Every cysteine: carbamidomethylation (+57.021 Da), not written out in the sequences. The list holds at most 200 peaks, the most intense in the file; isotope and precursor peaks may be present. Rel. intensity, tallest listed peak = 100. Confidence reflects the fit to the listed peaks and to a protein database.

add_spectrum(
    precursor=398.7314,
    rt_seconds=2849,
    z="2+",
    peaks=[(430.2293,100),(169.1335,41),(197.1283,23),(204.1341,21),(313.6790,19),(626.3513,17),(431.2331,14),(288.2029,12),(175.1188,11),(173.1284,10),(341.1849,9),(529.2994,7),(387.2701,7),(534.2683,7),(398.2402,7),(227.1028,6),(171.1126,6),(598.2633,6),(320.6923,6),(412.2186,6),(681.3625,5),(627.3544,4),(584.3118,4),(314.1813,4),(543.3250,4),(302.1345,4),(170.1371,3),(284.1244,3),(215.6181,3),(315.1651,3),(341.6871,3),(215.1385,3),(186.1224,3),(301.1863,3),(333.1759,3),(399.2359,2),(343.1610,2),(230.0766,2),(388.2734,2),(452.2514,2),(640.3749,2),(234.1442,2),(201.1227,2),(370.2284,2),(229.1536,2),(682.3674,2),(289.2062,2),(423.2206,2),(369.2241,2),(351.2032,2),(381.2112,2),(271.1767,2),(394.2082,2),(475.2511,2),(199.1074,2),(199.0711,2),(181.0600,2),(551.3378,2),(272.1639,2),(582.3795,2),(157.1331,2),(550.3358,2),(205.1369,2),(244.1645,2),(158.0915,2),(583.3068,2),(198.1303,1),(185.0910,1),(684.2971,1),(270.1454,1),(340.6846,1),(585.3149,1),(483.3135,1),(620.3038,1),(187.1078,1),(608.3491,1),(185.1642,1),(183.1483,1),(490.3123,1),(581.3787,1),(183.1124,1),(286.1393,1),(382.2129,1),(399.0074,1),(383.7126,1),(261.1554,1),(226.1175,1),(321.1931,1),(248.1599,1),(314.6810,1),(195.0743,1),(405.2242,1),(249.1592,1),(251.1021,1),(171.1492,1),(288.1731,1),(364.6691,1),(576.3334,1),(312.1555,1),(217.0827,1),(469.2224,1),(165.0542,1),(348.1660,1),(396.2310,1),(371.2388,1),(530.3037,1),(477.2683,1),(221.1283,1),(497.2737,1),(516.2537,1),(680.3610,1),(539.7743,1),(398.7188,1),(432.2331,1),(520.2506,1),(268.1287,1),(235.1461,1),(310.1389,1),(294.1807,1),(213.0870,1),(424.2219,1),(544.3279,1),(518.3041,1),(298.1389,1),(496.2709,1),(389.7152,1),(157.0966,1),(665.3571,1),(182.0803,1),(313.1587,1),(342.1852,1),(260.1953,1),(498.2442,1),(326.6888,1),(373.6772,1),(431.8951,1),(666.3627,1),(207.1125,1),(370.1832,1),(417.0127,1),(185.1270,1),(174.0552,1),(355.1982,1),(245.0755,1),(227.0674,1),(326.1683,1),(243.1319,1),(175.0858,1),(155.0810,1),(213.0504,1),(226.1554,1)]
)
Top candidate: GIPVPEGK
ID confidence: 99%
Chemical formula: C36H61N9O11
Theoretical neutral mass: 795.4491 Da
Backbone bonds with an ion: 5 of 7
Source protein: Succinate--CoA ligase [ADP-forming] subunit beta (sucC, O67546)
Residues: 16-23
Precursor neutral mass: 795.448 Da
Specificity: one end was not made by the enzyme
What each peak is: 169.13 int. PV-28 | 170.14 int. PV-28 isotope | 171.11 b2 | 186.12 y2-18 | 187.11 y2-17 | 197.13 int. PV | 198.13 int. PV isotope | 199.11 int. PE-28 | 204.13 y2 | 205.14 y2 isotope | 215.62 y4^2 | 227.10 int. PE | 284.12 int. PEG | 294.18 int. PVP | 313.68 y6^2 | 314.18 y6^2 isotope | 314.68 y6^2 2nd isotope | 315.17 y3-18 | 326.17 int. VPE | 333.18 y3 | 412.22 y4-18 | 423.22 int. PVPE | 424.22 int. PVPE isotope | 430.23 y4 | 431.23 y4 isotope | 432.23 y4 2nd isotope | 529.30 y5 | 530.30 y5 isotope | 626.35 y6 | 627.35 y6 isotope

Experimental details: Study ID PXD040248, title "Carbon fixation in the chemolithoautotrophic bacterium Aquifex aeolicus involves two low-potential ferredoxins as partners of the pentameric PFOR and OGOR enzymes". Sample from Aquifex aeolicus. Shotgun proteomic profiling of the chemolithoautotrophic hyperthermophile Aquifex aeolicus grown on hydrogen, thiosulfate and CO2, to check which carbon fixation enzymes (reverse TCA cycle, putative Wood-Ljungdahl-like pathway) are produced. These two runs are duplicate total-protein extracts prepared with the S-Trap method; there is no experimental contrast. The sample: strain: VF5; material: cells; medium: SME mineral medium with thiosulfate under H2/CO2; time: late exponential phase; extract: total protein extract (5% SDS), S-Trap digestion. The digesting enzyme was trypsin. Measured on Q Exactive (HCD).